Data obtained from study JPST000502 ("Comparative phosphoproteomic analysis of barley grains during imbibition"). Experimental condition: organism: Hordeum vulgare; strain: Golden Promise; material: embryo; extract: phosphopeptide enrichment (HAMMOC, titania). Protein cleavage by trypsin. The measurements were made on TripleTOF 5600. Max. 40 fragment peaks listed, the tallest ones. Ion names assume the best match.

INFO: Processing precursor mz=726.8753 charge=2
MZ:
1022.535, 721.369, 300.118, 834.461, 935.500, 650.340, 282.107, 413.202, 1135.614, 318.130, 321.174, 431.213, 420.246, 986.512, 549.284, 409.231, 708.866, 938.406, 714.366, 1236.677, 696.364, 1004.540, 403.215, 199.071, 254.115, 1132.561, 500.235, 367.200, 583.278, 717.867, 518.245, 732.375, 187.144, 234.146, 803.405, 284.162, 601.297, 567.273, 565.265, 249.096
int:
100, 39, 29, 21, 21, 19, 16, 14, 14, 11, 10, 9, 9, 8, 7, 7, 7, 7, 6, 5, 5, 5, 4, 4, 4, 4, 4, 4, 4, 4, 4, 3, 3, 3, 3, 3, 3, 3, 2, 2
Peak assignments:
b2-H2O 199.071
y2 234.146
b3-H2O 300.118
b3 318.130
y3 321.174
y4-NH3 403.215
b4-H2O 413.202
y4 420.246
b4 431.213
b5-H2O 500.235
b5 518.245
y5 549.284
y6 650.340
b7-H2O 714.366
precursor-H2O++ 717.867
y7 721.369
b7 732.375
b8 803.405
y8 834.461
y9 935.500
y10-H2O 1004.540
y10 1022.535
b11 1132.561
y11 1135.614
y12 1236.677
Match: DTTISTLATEVSSK 99%
Modifications: none | Elemental formula: C60H105N15O26 | Mass error: +0.4 ppm | Intensity explained: 82% | Bonds covered: 11 of 13 | Measured neutral mass: 1451.736 Da | Order not shown by the fragments: D1-T2, S13-K14